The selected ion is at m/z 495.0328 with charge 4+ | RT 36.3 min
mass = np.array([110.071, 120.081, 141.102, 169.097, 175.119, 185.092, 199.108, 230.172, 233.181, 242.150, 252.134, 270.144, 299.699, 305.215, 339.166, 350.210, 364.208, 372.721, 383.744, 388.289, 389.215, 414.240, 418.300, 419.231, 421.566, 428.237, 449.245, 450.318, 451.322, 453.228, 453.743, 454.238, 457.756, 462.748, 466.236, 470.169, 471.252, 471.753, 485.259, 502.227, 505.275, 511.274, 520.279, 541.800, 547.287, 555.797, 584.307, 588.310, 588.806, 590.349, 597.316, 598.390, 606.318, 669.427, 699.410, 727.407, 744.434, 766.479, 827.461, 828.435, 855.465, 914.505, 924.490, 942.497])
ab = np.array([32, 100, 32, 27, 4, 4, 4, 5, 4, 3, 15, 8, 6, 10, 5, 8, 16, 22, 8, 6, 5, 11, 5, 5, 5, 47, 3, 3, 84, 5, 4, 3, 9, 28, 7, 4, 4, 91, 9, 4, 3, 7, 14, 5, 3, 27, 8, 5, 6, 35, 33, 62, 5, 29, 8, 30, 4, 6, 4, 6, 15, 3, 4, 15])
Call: [TMTpro]-LGDHQSPATPAFK[TMTpro]
Chance of being right: 99%
PTMs: a TMTpro tag on the N-terminus and a TMTpro tag on K13; Chemical formula: C77[13C]14H143N19[15N]4O25; Error: +2.2 ppm; Explained intensity: 82%; Bonds covered: 11 of 12; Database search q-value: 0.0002; Residues whose order the peaks leave open: G2-D3
Peak assignments: y1 at 451.322, y2 at 598.390, y2²⁺ at 299.699, y3 at 669.427, y4 at 766.479, y4²⁺ at 383.744, b1 at 418.300, b3 at 590.349, b4 at 727.407, b4²⁺ at 364.208, b5 at 855.465, b5²⁺ at 428.237, b6 at 942.497, b6²⁺ at 471.753, b7²⁺ at 520.279, b8²⁺ at 555.797, b9²⁺ at 606.318, b5-H2O²⁺ at 419.231, b6-H2O at 924.490, b6-H2O²⁺ at 462.748, b7-H2O²⁺ at 511.274, b8-NH3²⁺ at 547.287, b9-H2O²⁺ at 597.316, a4 at 699.410, a6 at 914.505, internal PA-CO at 141.102, internal PA at 169.097, internal SP at 185.092, internal TP at 199.108, internal PAT-H2O at 252.134, internal PAT at 270.144, immonium H at 110.071, immonium F at 120.081, cleaved tag at 305.215

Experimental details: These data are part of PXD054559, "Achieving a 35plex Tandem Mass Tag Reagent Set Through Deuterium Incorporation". Source species: Homo sapiens. The study extends TMTpro isobaric tagging to a 35-plex set by adding deuterium-containing reporter variants, normalising non-deuterated and deuterated channels as separate sub-plexes joined by a bridge channel. The approach was applied to compare protein expression between human cell lines and to a cysteine chemoproteomics experiment for compounds binding Pin1 cysteine-113. Conditions of this sample: material: cells. The proteins had been digested by trypsin. Fragmentation by HCD.